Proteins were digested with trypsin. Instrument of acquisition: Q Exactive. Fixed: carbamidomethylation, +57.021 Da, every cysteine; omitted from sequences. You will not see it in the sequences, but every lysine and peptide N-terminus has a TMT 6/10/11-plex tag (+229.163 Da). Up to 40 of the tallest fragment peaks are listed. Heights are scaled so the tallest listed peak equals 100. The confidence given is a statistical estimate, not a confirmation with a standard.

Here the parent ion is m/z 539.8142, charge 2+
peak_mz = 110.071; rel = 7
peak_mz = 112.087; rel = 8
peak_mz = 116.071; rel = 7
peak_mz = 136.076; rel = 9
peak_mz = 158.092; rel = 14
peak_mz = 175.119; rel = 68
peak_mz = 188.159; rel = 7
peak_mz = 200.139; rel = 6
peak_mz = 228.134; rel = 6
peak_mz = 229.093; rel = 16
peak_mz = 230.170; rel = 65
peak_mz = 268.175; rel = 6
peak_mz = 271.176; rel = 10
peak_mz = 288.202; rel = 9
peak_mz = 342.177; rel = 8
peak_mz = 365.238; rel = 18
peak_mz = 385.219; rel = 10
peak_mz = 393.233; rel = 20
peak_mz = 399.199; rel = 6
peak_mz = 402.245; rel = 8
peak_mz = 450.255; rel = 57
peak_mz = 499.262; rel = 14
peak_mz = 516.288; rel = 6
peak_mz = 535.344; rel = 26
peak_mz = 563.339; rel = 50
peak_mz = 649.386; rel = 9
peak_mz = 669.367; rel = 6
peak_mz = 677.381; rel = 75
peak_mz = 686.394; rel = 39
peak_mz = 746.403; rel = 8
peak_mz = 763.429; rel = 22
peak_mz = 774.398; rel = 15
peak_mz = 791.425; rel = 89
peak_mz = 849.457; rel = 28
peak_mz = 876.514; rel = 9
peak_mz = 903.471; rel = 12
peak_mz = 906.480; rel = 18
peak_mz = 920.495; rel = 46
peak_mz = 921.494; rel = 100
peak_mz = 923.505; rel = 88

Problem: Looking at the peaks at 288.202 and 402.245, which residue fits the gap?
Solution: That is a gap of 114.043, so it matches asparagine (N) (residue mass 114.043).

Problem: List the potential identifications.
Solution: YGINNIR
Estimated probability: 0.99

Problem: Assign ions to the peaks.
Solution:
mz,ion
112.087,immonium R-17
136.076,immonium Y
158.092,y1-17
175.119,y1
200.139,int IN-28
228.134,int IN
229.093,int NN
230.170,tag ion
271.176,y2-17
288.202,y2
342.177,int INN
365.238,a1
385.219,y3-17
393.233,b1
399.199,int GINN
402.245,y3
450.255,b2
499.262,y4-17
516.288,y4
535.344,a3
563.339,b3
649.386,a4
669.367,y6-17
677.381,b4
686.394,y6
763.429,a5
774.398,b5-17
791.425,b5

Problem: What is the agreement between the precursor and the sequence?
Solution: The computed m/z is 539.8140; the error is therefore +0.4 ppm.

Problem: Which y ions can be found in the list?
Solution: y1, y2, y3, y4 and y6.